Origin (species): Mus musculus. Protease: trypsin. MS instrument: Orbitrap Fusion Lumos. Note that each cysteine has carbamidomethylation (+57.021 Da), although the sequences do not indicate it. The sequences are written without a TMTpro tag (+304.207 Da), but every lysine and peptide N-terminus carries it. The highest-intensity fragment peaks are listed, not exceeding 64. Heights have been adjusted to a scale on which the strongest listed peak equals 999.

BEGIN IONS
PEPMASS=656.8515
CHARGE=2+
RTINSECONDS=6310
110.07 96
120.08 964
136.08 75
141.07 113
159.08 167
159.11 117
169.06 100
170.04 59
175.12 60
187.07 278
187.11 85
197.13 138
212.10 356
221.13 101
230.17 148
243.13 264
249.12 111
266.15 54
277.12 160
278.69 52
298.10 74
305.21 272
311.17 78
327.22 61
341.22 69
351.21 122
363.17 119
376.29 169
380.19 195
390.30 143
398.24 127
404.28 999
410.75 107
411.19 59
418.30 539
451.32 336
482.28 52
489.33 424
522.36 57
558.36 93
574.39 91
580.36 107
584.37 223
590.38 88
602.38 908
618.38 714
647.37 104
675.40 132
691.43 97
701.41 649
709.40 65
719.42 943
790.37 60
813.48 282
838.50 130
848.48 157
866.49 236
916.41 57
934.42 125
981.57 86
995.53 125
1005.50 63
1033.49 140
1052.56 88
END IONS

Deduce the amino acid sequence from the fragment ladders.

A precursor at m/z 656.8515 with charge 2+ means a neutral mass of 1311.688 Da.

Reading from the N-terminal end, the b series starts at a proton (1.007):
b1 418.30: +417.29 = L/I with the terminal +304.21
b2 489.33: +71.03 = A
b3 618.38: +129.05 = E
b4 719.42: +101.04 = T
b5 866.49: +147.07 = F
b6 995.53: +129.04 = E
b7 1052.56: +57.03 = G
Between the last b ion and the whole peptide (MH+ - H2O): 242.13 = a gap that fits E + L/I (order open)

Combined: LAETFEG<gap 242.13>. These steps give only the mass of each gap. L stands for leucine or isoleucine, which have the same mass.

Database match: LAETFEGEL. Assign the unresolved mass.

242.13: EL, 242.127 by calculation
Total: 1311.688 Da calculated, 1311.688 Da from the precursor.

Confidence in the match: 99%
Fragment matches: F immonium (120.08); internal-EG-CO (159.08); internal-EG-H2O (169.06); internal-EG (187.07); internal-TF-CO (221.13); y2-H2O (243.13); internal-TF (249.12); internal-FE (277.12); tag ion (305.21); a1 (390.30); b1 (418.30); b2 (489.33); a3 (590.38); b3 (618.38); a4 (691.43); b4-H2O (701.41); b4 (719.42); a5 (838.50); b5-H2O (848.48); b5 (866.49); b6 (995.53); b7 (1052.56)